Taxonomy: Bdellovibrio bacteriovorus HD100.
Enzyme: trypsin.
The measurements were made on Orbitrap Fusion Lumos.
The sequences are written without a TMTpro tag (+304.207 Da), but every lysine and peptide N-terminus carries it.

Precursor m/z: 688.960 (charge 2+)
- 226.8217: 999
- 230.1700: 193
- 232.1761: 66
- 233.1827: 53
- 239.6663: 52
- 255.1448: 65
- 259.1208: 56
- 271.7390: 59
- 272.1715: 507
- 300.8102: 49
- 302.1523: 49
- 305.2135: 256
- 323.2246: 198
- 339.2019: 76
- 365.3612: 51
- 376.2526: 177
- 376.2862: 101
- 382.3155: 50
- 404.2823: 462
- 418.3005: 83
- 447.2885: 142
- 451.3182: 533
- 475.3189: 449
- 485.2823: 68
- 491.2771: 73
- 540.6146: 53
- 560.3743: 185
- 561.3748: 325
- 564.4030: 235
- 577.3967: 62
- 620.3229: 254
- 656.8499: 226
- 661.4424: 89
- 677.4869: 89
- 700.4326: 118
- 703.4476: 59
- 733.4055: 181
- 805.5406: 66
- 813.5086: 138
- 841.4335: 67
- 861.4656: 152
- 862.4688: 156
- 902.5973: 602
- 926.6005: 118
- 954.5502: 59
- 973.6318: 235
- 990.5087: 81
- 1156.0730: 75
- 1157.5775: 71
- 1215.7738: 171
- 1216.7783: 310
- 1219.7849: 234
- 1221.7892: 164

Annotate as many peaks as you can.
  305.2135 whole tag
  339.2019 internal PQL
  376.2862 a1
  404.2823 b1
  451.3182 y1
  475.3189 b2
  564.4030 y2
  677.4869 y3
  700.4326 b4
  805.5406 y4
  813.5086 b5
  902.5973 y5
  926.6005 b6
  973.6318 y6

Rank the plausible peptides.
VAPQLLK
Conf.: 0.99

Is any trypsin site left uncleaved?
None present.

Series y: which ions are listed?
y1, y2, y3, y4, y5 and y6.

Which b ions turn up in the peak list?
b1, b2, b4, b5 and b6.

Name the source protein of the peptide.
Xaa-Pro aminopeptidase (pepP, Q6MR92), residues 117 to 123.